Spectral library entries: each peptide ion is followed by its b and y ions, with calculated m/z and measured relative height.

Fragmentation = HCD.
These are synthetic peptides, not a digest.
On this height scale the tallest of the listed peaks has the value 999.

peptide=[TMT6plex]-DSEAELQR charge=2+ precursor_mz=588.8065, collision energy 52
(175.119, 939) [y1]
(303.178, 130) [y2]
(345.197, 410) [b1]
(416.262, 220) [y3]
(432.229, 270) [b2]
(545.304, 30) [y4]
(561.272, 999) [b3]
(616.341, 110) [y5]
(632.309, 519) [b4]
(745.384, 20) [y6]
(761.352, 250) [b5]
(832.416, 100) [y7]

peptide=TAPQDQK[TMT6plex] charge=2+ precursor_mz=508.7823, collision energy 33
(173.092, 20) [b2]
(374.214, 40) [y4(2+)]
(376.276, 70) [y1]
(422.740, 999) [y5(2+)]
(458.258, 20) [y6(2+)]
(504.334, 80) [y2]
(619.361, 230) [y3]
(747.420, 50) [y4]
(844.473, 40) [y5]

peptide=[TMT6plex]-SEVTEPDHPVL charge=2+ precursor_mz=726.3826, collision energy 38
(132.102, 20) [y1]
(231.170, 140) [y2]
(317.202, 70) [b1]
(328.223, 310) [y3]
(446.245, 250) [b2]
(545.313, 280) [b3]
(562.775, 430) [b8(2+)]
(646.361, 280) [b4]
(660.835, 80) [b10(2+)]
(677.362, 50) [y6]
(775.404, 819) [b5]
(872.456, 40) [b6]
(987.483, 999) [b7]
(1124.542, 130) [b8]

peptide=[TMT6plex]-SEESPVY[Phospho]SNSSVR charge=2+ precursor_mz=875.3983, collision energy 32
(175.119, 899) [y1]
(274.187, 160) [y2]
(317.202, 440) [b1]
(361.219, 180) [y3]
(446.245, 629) [b2]
(448.251, 200) [y4]
(544.742, 40) [y9(2+)]
(562.294, 90) [y5]
(575.287, 999) [b3]
(649.326, 160) [y6]
(662.319, 929) [b4]
(759.372, 30) [b5]
(858.441, 440) [b6]
(892.356, 130) [y7]
(991.424, 20) [y8]
(1088.477, 509) [y9]
(1101.470, 160) [b7]
(1175.509, 400) [y10]
(1188.502, 30) [b8]
(1302.545, 80) [b9]
(1304.552, 70) [y11]
(1389.577, 20) [b10]
(1433.594, 60) [y12]
(1476.609, 20) [b11]
(1575.678, 120) [b12]

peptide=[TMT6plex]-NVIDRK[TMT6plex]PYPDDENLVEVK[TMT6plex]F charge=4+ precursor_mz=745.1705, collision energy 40
(166.086, 50) [y1]
(344.213, 130) [b1]
(395.589, 20) [b6(3+)]
(414.250, 50) [b5(2+)]
(443.282, 140) [b2]
(482.294, 40) [b8(3+)]
(514.645, 20) [b9(3+)]
(523.344, 719) [y2]
(552.987, 509) [b10(3+)]
(556.366, 60) [b3]
(591.330, 999) [b11(3+)]
(592.879, 80) [b6(2+)]
(622.413, 490) [y3]
(634.344, 330) [b12(3+)]
(641.406, 20) [b7(2+)]
(671.393, 300) [b4]
(672.358, 969) [b13(3+)]
(710.053, 140) [b14(3+)]
(722.937, 120) [b8(2+)]
(743.076, 20) [b15(3+)]
(751.455, 839) [y4]
(786.090, 20) [b16(3+)]
(827.494, 50) [b5]
(828.977, 280) [b10(2+)]
(850.524, 370) [y5]
(886.491, 490) [b11(2+)]
(951.012, 160) [b12(2+)]
(1008.034, 659) [b13(2+)]
(1064.576, 60) [b14(2+)]
(1077.651, 20) [y7]
(1114.110, 20) [b15(2+)]
(1184.752, 10) [b6]
(1206.693, 10) [y8]
(1321.720, 10) [y9]
(1444.868, 10) [b8]

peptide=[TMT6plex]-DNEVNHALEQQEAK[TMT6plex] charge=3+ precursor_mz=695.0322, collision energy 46
(345.197, 170) [b1]
(376.276, 240) [y1]
(447.313, 260) [y2]
(459.240, 220) [b2]
(469.730, 190) [b6(2+)]
(505.249, 50) [b7(2+)]
(576.355, 140) [y3]
(588.283, 959) [b3]
(687.351, 490) [b4]
(801.394, 999) [b5]
(832.473, 20) [y5]
(938.453, 30) [b6]
(961.515, 20) [y6]

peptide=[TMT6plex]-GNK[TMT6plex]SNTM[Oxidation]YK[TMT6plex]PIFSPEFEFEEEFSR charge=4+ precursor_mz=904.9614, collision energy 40
(175.119, 450) [y1]
(262.151, 140) [y2]
(287.192, 90) [b1]
(379.750, 110) [b3(2+)]
(401.235, 90) [b2]
(409.219, 440) [y3]
(423.266, 160) [b4(2+)]
(480.287, 360) [b5(2+)]
(530.811, 380) [b6(2+)]
(538.262, 500) [y4]
(576.662, 160) [b9(3+)]
(604.329, 140) [b7(2+)]
(609.013, 20) [b10(3+)]
(646.708, 120) [b11(3+)]
(667.305, 639) [y5]
(685.861, 30) [b8(2+)]
(695.731, 120) [b12(3+)]
(723.315, 20) [y11(2+)]
(724.741, 190) [b13(3+)]
(758.492, 70) [b3]
(796.347, 430) [y6]
(800.106, 130) [b15(3+)]
(849.129, 40) [b16(3+)]
(864.490, 170) [b9(2+)]
(943.416, 999) [y7]
(945.433, 50) [y15(2+)]
(959.567, 150) [b5]
(969.558, 70) [b11(2+)]
(1043.092, 30) [b12(2+)]
(1060.615, 110) [b6]
(1072.458, 470) [y8]
(1086.608, 50) [b13(2+)]
(1124.062, 70) [y16(2+)]
(1199.656, 40) [b15(2+)]
(1205.594, 50) [y17(2+)]
(1219.527, 739) [y9]
(1348.569, 230) [y10]
(1445.622, 759) [y11]
(1532.654, 370) [y12]
(1679.722, 290) [y13]
(1792.807, 50) [y14]
(1889.859, 310) [y15]

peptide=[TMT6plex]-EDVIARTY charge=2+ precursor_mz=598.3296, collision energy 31
(182.081, 190) [y1]
(283.129, 320) [y2]
(359.213, 190) [b1]
(439.230, 50) [y3]
(457.269, 719) [b6(2+)]
(474.240, 999) [b2]
(507.793, 270) [b7(2+)]
(510.267, 90) [y4]
(573.308, 639) [b3]
(623.351, 150) [y5]
(686.392, 769) [b4]
(722.420, 859) [y6]
(757.429, 390) [b5]
(837.446, 340) [y7]

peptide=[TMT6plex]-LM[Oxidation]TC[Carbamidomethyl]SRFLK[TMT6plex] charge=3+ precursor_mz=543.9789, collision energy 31
(245.184, 60) [y2(2+)]
(318.718, 50) [y3(2+)]
(343.254, 230) [b1]
(376.276, 999) [y1]
(396.768, 130) [y4(2+)]
(440.284, 140) [y5(2+)]
(489.360, 709) [y2]
(490.290, 120) [b2]
(497.754, 350) [b6(2+)]
(520.300, 779) [y6(2+)]
(570.823, 250) [y7(2+)]
(591.337, 200) [b3]
(627.830, 80) [b8(2+)]
(636.428, 839) [y3]
(644.341, 260) [y8(2+)]
(751.368, 170) [b4]
(838.400, 60) [b5]
(1254.654, 50) [b8]

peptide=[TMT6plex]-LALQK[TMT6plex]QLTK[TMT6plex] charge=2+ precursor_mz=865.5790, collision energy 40
(343.254, 849) [b1]
(376.276, 999) [y1]
(414.291, 979) [b2]
(477.323, 390) [y2]
(506.850, 80) [b5(2+)]
(527.375, 579) [b3]
(538.366, 120) [y5(2+)]
(570.879, 120) [b6(2+)]
(590.407, 300) [y3]
(602.395, 70) [y6(2+)]
(627.421, 200) [b7(2+)]
(655.434, 410) [b4]
(694.456, 150) [y8(2+)]
(718.466, 270) [y4]
(1012.692, 330) [b5]
(1075.724, 280) [y5]
(1140.750, 509) [b6]
(1203.782, 160) [y6]
(1253.835, 160) [b7]
(1316.867, 120) [y7]
(1354.882, 90) [b8]
(1387.904, 260) [y8]

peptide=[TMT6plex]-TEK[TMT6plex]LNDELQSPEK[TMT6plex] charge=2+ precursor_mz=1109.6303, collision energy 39
(331.218, 130) [b1]
(376.276, 699) [y1]
(460.260, 220) [b2]
(505.318, 70) [y2]
(580.340, 140) [b6(2+)]
(602.371, 999) [y3]
(644.861, 150) [b7(2+)]
(689.403, 539) [y4]
(701.403, 90) [b8(2+)]
(765.432, 100) [b9(2+)]
(817.518, 360) [b3]
(880.004, 50) [y11(2+)]
(921.996, 30) [b12(2+)]
(944.525, 50) [y12(2+)]
(1044.645, 130) [b5]
(1059.588, 190) [y7]
(1159.672, 509) [b6]
(1174.615, 60) [y8]
(1288.715, 210) [b7]
(1401.799, 70) [b8]
(1529.858, 70) [b9]

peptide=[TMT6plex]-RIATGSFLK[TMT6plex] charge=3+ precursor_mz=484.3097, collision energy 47
(193.639, 240) [b1(2+)]
(285.700, 20) [b3(2+)]
(336.224, 20) [b4(2+)]
(364.734, 70) [b5(2+)]
(376.276, 999) [y1]
(386.271, 190) [b1]
(408.250, 140) [b6(2+)]
(481.785, 60) [b7(2+)]
(489.360, 549) [y2]
(499.355, 40) [b2]
(570.393, 30) [b3]
(636.428, 100) [y3]
(671.440, 20) [b4]
(723.460, 40) [y4]
(728.462, 60) [b5]
(815.494, 130) [b6]
(881.529, 20) [y6]
(952.567, 10) [y7]
(962.562, 40) [b7]

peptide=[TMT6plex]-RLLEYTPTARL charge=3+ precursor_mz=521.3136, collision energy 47
(132.102, 65) [y1]
(193.639, 675) [b1(2+)]
(250.181, 143) [b2(2+)]
(279.174, 91) [y5(2+)]
(288.203, 65) [y2]
(306.723, 169) [b3(2+)]
(359.240, 156) [y3]
(371.245, 999) [b4(2+)]
(386.271, 208) [b1]
(452.776, 415) [b5(2+)]
(460.288, 454) [y4]
(499.355, 78) [b2]
(503.300, 467) [b6(2+)]
(551.827, 91) [b7(2+)]
(557.341, 908) [y5]
(602.350, 104) [b8(2+)]
(612.439, 104) [b3]
(637.869, 39) [b9(2+)]
(658.388, 156) [y6]
(741.482, 298) [b4]
(821.452, 130) [y7]
(904.545, 78) [b5]
(950.494, 91) [y8]
(1005.593, 52) [b6]
(1063.578, 52) [y9]
(1176.662, 26) [y10]

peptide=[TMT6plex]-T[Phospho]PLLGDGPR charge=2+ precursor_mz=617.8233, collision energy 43
(175.119, 240) [y1]
(272.172, 40) [y2]
(329.193, 999) [y3]
(411.184, 80) [b1]
(444.220, 10) [y4]
(501.242, 60) [y5]
(614.326, 70) [y6]
(621.321, 20) [b3]
(727.410, 40) [y7]
(824.462, 160) [y8]